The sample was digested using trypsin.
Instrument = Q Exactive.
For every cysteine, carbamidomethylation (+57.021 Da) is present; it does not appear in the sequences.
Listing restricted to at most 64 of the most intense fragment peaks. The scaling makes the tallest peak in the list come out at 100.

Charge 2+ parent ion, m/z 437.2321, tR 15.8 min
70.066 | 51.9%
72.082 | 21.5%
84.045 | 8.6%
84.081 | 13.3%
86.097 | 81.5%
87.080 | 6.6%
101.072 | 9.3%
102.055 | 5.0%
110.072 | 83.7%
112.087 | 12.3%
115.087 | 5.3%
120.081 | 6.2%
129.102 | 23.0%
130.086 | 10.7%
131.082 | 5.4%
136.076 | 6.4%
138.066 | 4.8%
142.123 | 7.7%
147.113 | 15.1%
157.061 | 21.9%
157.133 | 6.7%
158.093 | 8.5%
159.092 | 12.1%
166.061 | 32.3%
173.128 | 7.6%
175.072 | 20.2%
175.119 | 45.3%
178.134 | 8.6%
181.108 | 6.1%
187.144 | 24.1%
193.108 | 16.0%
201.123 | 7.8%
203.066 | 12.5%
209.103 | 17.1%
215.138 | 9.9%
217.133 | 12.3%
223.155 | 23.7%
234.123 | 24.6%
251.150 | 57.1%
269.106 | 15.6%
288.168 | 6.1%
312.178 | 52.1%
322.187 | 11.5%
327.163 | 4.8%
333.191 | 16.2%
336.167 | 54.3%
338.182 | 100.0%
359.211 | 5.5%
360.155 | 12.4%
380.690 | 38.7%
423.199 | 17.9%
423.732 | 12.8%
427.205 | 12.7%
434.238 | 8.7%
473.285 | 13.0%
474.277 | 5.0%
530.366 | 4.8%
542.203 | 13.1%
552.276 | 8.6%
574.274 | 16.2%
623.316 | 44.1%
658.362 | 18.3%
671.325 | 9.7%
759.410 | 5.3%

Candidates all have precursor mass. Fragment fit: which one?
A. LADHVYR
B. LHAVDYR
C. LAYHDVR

Candidate B.

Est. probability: 0.99
Peaks accounted for: 338.182 -> y_2, 110.072 -> imm(H), 86.097 -> imm(L/I), 251.150 -> b_2, 175.119 -> y_1, 623.316 -> y_5, 380.690 -> y_6++, 223.155 -> a_2, 72.082 -> imm(V), 423.199 -> HAVD internal, 209.103 -> HA internal, 112.087 -> imm(R-NH3), 322.187 -> b_3, 552.276 -> y_4, 158.093 -> y_1-NH3, 136.076 -> imm(Y), 181.108 -> HA-CO internal